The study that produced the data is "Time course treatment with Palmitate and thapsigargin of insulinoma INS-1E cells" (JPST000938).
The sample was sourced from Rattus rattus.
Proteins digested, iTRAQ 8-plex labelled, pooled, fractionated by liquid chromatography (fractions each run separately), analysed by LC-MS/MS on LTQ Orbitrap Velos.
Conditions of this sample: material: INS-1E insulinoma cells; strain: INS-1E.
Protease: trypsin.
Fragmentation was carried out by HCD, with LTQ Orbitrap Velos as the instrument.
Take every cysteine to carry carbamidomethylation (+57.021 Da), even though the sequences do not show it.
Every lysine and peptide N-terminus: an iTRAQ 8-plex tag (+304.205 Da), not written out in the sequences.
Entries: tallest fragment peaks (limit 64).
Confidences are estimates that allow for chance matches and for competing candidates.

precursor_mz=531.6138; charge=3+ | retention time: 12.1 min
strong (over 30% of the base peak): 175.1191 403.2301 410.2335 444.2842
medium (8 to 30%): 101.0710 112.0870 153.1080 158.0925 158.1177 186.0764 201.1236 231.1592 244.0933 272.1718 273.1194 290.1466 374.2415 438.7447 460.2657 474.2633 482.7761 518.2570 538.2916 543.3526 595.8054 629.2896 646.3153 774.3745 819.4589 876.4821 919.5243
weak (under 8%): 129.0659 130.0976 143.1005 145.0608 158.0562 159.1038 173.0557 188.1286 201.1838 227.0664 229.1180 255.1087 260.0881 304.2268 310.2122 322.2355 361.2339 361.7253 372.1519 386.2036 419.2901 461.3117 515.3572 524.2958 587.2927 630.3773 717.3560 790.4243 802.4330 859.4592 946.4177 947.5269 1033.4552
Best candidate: RVSGDGAQDLDR
Estimated confidence: 0.99
Modifications: only the fixed ones
Mass error: -1.6 ppm
Bond coverage: 10 of 11
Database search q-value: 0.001
Source protein: Insulin receptor substrate 2 (Irs2, F1MAL5)
Protein positions: 555-566
Order not shown by the fragments: G4-D5
Peak annotations: immonium Q = 101.0710; immonium R-NH3 = 112.0870; internal GA = 129.0659; internal SG = 145.0608; y1-NH3 = 158.0925; internal GD = 173.0557; y1 = 175.1191; internal DL-CO = 201.1236; internal DL = 229.1180; b1^2 = 231.1592; internal QD = 244.0933; internal SGD = 260.0881; y2-NH3 = 273.1194; y2 = 290.1466; internal DGAQ = 372.1519; y3-NH3 = 386.2036; y3 = 403.2301; b5^2 = 410.2335; b6^2 = 438.7447; b1 = 461.3117; b7^2 = 474.2633; y4 = 518.2570; b8^2 = 538.2916; b2-NH3 = 543.3526; b9-NH3^2 = 587.2927; b9^2 = 595.8054; y5-NH3 = 629.2896; b3-NH3 = 630.3773; y5 = 646.3153; y6 = 717.3560; y7 = 774.3745; b5-NH3 = 802.4330; b5 = 819.4589; b6-NH3 = 859.4592; b6 = 876.4821; a7 = 919.5243; y9 = 946.4177; b7 = 947.5269; y10 = 1033.4552